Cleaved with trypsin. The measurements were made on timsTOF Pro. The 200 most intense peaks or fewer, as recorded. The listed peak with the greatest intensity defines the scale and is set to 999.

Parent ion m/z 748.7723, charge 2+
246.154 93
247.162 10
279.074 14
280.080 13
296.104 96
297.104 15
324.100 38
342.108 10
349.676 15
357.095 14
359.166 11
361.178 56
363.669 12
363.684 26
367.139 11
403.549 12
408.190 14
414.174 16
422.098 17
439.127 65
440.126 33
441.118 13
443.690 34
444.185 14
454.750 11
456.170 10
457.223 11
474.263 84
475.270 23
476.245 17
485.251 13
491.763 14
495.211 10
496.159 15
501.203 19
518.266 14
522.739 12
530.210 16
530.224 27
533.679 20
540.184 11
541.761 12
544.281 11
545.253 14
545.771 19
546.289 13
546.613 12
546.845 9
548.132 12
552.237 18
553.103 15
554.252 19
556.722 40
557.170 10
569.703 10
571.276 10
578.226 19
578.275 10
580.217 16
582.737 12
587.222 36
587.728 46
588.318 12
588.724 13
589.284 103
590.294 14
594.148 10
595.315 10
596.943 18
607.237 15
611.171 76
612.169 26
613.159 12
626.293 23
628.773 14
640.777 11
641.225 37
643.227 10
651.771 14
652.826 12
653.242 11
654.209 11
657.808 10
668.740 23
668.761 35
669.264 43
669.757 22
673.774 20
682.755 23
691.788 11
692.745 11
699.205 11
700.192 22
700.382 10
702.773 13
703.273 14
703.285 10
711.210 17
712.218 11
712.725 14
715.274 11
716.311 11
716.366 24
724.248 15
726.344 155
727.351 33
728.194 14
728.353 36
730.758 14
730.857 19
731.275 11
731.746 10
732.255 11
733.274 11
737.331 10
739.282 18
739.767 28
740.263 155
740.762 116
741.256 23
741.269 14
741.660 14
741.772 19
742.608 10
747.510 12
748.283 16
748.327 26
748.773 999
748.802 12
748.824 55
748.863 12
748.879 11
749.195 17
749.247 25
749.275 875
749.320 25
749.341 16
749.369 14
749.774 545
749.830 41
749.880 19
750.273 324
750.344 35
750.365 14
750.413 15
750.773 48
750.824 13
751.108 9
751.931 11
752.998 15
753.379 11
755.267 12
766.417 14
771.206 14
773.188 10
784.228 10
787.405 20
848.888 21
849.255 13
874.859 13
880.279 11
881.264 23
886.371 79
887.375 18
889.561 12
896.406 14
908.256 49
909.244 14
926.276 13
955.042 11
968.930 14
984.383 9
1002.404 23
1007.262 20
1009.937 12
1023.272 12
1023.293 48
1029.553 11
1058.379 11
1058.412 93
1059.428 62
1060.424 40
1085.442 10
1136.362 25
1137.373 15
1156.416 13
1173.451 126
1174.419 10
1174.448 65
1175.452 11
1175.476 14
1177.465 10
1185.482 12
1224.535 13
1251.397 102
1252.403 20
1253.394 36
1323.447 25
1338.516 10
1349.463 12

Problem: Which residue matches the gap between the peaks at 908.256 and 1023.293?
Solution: Observed difference: 115.037. Matching residue: aspartate (D). Residue mass: 115.027.

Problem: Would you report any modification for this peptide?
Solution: Yes, this peptide has carbamidomethylation on C1 and carbamidomethylation on C6.

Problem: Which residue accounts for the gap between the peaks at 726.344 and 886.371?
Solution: Between the peaks lies a gap of 160.027, matching cysteine (C) with carbamidomethylation, for which the residue mass is 160.031.

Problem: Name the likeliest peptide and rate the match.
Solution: C[+57.0215]YDGDC[+57.0215]HDLDAR (confident, 99%)

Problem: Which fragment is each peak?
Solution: precursor++ (748.77) | y6 (726.34) | precursor-NH3++ (740.26) | y10 (1173.45) | precursor-NH3++ 13C (740.76) | y5 (589.28) | b10 (1251.40) | a2 (296.10) | y9 (1058.41) | y2 (246.15) | y4 (474.26) | y7 (886.37) | b5 (611.17) | b3 (439.13) | y10 13C (1174.45) | y3 (361.18) | b7 (908.26) | b8 (1023.29) | y10++ 13C (587.73) | y11++ 13C (669.26) | b2 (324.10) | y10++ (587.22) | y11++ (668.76) | y7++ (443.69) | y6 13C (727.35) | b3 13C (440.13) | precursor-H2O++ (739.77) | y6++ (363.68) | b5 13C (612.17) | b9 (1136.36) | y4 13C (475.27) | b10 13C (1252.40) | y8++ (501.20) | y10-H2O++ (578.23) | precursor-NH3++ 13C3 (741.77) | y7 13C (887.38) | b9 13C (1137.37) | b6 (771.21) | precursor-NH3++ 13C2 (741.27) | y10-NH3 (1156.42) | y10 13C2 (1175.45) | y5-H2O (571.28) | y8-NH3 (984.38)

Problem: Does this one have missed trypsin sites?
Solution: The peptide contains none.

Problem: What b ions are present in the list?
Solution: b2, b3, b5, b6, b7, b8, b9 and b10.

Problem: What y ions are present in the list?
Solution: y2, y3, y4, y5, y6, y7, y8, y9, y10 and y11.

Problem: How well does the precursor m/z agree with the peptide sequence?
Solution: The calculated m/z comes out at 748.7801, for an error of -10.4 ppm.